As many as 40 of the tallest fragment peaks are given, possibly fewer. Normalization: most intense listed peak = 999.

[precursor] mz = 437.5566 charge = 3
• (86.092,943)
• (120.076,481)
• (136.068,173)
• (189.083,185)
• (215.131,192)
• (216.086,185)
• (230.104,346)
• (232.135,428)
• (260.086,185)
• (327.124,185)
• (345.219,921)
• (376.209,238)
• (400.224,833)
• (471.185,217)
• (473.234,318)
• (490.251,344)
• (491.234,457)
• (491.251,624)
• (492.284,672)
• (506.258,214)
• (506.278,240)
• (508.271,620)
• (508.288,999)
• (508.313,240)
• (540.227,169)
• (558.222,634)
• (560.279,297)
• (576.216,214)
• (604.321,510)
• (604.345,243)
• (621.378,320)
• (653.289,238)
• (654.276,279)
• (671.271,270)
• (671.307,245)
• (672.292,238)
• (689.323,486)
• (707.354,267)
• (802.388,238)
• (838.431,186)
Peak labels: 491.25 y4+, 604.32 y5+ +I, 376.21 y6++ +F, 838.43 y7+ +S, 473.23 b4+, 560.28 b5+ +S, 707.35 b6+ +F, 689.32 b6-H2O+
Peptide call: VMLESFIDTQK (good)
PTMs: none
Elemental formula: C58H95N13O19S
Theoretical neutral mass: 1309.6588 Da
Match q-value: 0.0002
Organism: Homo sapiens

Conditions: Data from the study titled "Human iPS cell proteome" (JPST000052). The sample derives from Homo sapiens. Conditions of this sample: strain: 201B7 (induced pluripotent stem cell line); material: cells. Proteolysis was carried out with trypsin. Measurements were performed with TripleTOF 5600 as the instrument.